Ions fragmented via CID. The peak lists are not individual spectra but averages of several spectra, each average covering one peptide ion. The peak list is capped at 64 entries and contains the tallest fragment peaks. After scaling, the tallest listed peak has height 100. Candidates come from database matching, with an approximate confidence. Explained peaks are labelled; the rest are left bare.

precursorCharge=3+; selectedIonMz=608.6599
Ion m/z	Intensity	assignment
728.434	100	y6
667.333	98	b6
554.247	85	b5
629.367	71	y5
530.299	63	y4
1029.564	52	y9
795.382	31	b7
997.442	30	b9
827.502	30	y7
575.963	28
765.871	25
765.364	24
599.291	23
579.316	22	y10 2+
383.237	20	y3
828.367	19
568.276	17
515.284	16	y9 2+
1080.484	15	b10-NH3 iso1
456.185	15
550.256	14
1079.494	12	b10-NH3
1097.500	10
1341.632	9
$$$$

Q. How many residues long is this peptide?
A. 16 amino acid residues.

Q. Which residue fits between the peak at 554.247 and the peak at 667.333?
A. A gap of 113.086 fits leucine or isoleucine (L/I), residue mass 113.084.

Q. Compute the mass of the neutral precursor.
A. 1822.958 Da, found by subtracting 1.00728 from the m/z and multiplying the difference by 3.

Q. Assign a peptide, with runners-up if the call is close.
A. VPQDNIQN[Deamidated]SVVVFHVK - 98%

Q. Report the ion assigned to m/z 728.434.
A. The peak at m/z 728.434 is the ion y6, which here means the last 6 residues (VVFHVK), charge 1+.

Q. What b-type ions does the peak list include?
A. b5, b6, b7 and b9.

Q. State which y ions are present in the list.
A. y3, y4, y5, y6, y7, y9 and y10.